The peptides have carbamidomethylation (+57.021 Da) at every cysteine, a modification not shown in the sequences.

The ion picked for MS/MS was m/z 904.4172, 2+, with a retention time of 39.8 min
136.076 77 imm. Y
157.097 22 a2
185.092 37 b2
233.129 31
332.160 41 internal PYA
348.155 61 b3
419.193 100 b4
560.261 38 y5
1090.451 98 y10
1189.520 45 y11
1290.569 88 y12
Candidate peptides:
* SPYAVTVGQACNPGACR (90%)
Monoisotopic mass: 1806.8141 Da
Intensity explained: 95%
Bond coverage: 7 of 16
Organism: Equus caballus
Neutral mass: 1806.820 Da
Order not fixed by the main ion series: S1-P2, G8-N12, P13-R17

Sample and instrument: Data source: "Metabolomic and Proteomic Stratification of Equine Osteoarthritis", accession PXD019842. Sample: Equus caballus. Digest: trypsin. Data were collected on Q Exactive.